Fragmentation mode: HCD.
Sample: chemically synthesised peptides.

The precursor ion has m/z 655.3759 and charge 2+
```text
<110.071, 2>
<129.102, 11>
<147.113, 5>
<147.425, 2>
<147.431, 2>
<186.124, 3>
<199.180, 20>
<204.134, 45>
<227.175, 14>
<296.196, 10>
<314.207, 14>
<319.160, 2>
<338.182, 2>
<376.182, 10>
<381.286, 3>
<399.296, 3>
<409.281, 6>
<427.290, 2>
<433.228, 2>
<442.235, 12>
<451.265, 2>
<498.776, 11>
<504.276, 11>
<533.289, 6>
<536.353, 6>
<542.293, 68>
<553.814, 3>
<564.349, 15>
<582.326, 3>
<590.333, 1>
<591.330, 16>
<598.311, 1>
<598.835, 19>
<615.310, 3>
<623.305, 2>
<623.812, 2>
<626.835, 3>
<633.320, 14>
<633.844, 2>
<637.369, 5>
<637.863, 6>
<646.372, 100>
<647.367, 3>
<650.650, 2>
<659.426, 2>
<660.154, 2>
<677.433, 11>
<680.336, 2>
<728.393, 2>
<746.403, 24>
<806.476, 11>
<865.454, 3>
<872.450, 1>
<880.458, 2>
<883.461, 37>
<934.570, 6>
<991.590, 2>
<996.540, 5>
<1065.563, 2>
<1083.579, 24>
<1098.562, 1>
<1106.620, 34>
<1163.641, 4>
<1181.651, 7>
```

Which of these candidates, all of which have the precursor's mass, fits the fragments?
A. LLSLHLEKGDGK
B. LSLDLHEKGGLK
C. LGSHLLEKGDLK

Option: A; peptide: LLSLHLEKGDGK.

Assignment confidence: high
Interpreted peaks:
110.071,immonium H
129.102,y1-H2O
147.113,y1
186.124,y2-H2O
199.180,a2
204.134,y2
227.175,b2
296.196,b3-H2O
314.207,b3
319.160,y3
338.182,internal SLH
376.182,y4
399.296,a4
409.281,b4-H2O
427.290,b4
433.228,y8-H2O^2
442.235,y8^2
451.265,internal LSLH
498.776,y9^2
504.276,y5
533.289,y10-H2O^2
536.353,a5
542.293,y10^2
553.814,b10^2
564.349,b5
582.326,b11^2
598.835,y11^2
615.310,y6-H2O
633.320,y6
646.372,prec-H2O^2
659.426,b6-H2O
677.433,b6
728.393,y7-H2O
746.403,y7
806.476,b7
865.454,y8-H2O
883.461,y8
934.570,b8
991.590,b9
996.540,y9
1065.563,y10-H2O
1083.579,y10
1106.620,b10
1163.641,b11